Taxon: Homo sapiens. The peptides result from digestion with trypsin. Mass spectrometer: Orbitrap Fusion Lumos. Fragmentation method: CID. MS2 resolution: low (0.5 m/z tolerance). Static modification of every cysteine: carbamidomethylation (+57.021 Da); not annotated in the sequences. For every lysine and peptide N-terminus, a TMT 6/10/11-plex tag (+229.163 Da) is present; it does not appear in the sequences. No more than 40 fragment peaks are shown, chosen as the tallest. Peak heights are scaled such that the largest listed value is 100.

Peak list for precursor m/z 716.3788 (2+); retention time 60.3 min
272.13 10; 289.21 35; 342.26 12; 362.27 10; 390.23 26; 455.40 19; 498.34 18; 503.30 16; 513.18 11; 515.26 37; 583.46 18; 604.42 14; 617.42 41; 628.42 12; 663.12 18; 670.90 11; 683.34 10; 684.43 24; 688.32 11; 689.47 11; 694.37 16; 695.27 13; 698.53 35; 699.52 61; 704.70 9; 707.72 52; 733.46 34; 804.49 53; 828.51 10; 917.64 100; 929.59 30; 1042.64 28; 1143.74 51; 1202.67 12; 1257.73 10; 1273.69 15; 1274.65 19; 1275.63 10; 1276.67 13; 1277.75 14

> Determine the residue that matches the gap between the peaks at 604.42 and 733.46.
The difference is 129.04, which corresponds to glutamate (E), residue mass 129.04.

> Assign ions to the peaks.
289.21 = y2; 515.26 = y4; 628.42 = y5; 699.52 = y6; 828.51 = y7; 929.59 = y8; 1042.64 = y9; 390.23 = b1; 503.30 = b2; 604.42 = b3; 733.46 = b4; 804.49 = b5; 917.64 = b6; 1143.74 = b8; 1257.73 = b9; 272.13 = y2-NH3; 498.34 = y4-NH3; 362.27 = a1; 707.72 = p-H2O^2

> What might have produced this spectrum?
CLTEALPENR (confidence 0.99)

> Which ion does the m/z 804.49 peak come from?
The ion at m/z 804.49 is b5, corresponding to the first 5 residues (CLTEA), charge 1+.

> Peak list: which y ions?
y2, y4, y5, y6, y7, y8 and y9.

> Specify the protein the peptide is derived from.
Kinetochore-associated protein 1 (KNTC1, P50748), residues 390 to 399.